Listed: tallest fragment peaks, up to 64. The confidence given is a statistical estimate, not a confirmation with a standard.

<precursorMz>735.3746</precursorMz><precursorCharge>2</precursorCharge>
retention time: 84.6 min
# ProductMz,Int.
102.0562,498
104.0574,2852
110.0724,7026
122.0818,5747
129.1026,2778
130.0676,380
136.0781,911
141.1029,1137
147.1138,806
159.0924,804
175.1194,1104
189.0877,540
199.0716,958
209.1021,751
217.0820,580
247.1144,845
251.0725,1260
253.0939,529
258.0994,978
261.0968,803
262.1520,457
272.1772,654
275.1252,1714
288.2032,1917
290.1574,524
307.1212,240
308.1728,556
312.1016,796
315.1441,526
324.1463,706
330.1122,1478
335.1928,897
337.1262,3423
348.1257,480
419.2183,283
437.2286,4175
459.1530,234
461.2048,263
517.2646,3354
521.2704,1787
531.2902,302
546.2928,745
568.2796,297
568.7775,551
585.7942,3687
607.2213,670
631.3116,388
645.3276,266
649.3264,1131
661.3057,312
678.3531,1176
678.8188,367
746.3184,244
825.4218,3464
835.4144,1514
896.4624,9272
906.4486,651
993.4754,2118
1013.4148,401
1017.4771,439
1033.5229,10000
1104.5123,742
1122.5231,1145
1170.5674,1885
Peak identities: 175.1194 y1, 288.2032 y2, 531.2902 y4, 678.3531 y5, 825.4218 y6, 896.4624 y7, 1033.5229 y8, 517.2646 y8(2+), 1170.5674 y9, 585.7942 y9(2+), 437.2286 b3, 645.3276 b5, 419.2183 b3-H2O, 272.1772 a2, 209.1021 internal-HA, 275.1252 internal-HH, 324.1463 internal-WH, 461.2048 internal-WHH, 102.0562 imm. E, 110.0724 imm. H, 159.0924 imm. W
Best match: IWHHAFFNELR
Chance of being right: 0.99
Other contenders: none in contention
PTMs: none; Formula: C71H96N20O15; Error: -1.2 ppm; Intensity explained: 55%; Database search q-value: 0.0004; Order taken from the database: I1-W2, N8-E9

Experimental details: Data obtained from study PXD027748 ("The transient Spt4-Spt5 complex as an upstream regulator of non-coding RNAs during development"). The biological source of the sample is Paramecium tetraurelia. Sample details: material: whole-cell extract; time: beginning of sexual cycle (meiosis); medium: WGP medium, then starved; extract: anti-FLAG immunoprecipitate. Protein digestion was performed with trypsin. Mass spectrometer: Q Exactive.